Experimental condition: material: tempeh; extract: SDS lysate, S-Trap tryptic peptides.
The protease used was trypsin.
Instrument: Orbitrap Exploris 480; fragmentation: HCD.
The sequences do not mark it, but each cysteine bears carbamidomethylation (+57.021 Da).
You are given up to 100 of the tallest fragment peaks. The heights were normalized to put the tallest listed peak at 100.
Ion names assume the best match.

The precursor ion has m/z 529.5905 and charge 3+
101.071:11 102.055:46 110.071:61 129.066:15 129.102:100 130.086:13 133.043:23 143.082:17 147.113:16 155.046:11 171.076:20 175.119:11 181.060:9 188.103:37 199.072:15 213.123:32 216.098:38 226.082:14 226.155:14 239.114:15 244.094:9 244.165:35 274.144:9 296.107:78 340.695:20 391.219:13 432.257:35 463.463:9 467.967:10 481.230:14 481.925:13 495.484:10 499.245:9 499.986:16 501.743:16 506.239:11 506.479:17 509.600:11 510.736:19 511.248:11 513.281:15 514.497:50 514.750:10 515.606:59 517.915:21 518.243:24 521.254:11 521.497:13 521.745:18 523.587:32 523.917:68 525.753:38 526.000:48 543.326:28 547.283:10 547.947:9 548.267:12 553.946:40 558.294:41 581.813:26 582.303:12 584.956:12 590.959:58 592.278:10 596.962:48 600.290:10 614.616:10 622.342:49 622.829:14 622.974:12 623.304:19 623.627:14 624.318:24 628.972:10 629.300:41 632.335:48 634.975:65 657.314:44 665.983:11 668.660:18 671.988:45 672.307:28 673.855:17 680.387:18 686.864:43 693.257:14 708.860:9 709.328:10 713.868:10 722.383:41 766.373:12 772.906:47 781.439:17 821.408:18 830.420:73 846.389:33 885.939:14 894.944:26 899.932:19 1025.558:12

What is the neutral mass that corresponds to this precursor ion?
M = (m/z − 1.00728) × 3 = 1585.750 Da.

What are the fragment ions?
y1 (147.11); y2 (244.17); y5 (543.33); y6 (680.39); y6²⁺ (340.70); y7 (781.44); y7²⁺ (391.22); y9 (1025.56); y9²⁺ (513.28); y10²⁺ (581.81); y11²⁺ (632.34); y12²⁺ (713.87); b5 (693.26); b11²⁺ (672.31); y1-H2O (129.10); y1-NH3 (130.09); y2-H2O (226.16); a1 (133.04); a2 (296.11); prec-H2O³⁺ (523.59); prec-NH3³⁺ (523.92); imm H (110.07)

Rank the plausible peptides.
CYTHMITHGNKPK
How sure: confident, 99%

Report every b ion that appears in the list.
b5 and b11.

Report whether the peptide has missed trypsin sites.
The peptide contains none.

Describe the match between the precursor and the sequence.
The calculated m/z equals 529.5904; accordingly, the error equals +0.2 ppm.

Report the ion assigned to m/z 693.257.
Peak at m/z 693.257, assigned b5: the first 5 residues (CYTHM), charge 1+.